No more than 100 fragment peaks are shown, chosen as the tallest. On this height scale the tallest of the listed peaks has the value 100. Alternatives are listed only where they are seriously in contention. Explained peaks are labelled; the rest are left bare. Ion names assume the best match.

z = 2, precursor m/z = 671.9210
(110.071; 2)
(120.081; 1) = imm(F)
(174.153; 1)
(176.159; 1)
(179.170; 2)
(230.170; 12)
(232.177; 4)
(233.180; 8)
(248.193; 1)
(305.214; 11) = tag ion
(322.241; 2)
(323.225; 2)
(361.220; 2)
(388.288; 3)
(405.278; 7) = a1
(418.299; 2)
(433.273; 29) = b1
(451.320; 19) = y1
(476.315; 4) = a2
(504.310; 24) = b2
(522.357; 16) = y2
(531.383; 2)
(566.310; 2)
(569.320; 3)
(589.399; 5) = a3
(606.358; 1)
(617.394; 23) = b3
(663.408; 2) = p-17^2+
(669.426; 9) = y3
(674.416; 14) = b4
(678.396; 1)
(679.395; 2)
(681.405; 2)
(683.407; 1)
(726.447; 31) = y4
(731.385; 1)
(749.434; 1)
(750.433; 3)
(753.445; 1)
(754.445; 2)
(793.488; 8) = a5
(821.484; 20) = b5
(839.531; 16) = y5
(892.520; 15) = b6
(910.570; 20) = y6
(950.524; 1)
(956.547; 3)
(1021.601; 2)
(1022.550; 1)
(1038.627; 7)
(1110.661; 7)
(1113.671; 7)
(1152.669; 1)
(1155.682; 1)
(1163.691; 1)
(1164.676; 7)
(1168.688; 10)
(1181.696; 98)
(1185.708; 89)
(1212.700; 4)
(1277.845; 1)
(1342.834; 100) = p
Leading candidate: (+304.21)-QALGFAK(+304.21)
How sure: 0.99
Modifications: a TMTpro tag on the N-terminus and a TMTpro tag on K7 | Mass error: +0.7 ppm | Explained intensity: 55% | Backbone bonds with an ion: 6 of 6 | From protein: Long-chain-fatty-acid--CoA ligase ACSBG1 (Acsbg1, Q924N5) | Precursor neutral mass: 1341.827 Da

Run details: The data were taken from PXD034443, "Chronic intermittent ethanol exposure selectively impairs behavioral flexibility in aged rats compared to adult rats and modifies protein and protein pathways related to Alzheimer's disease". The sample under study is from Rattus norvegicus. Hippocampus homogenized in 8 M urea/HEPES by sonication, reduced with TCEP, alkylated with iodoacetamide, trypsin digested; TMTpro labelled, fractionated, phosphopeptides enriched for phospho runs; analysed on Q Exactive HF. Recorded for this sample: material: hippocampus; time: aged (70 weeks old at start); tmt mix: ethanol gavage and water gavage rats; fraction: 5. Digestion was done with trypsin. The instrument was Q Exactive HF.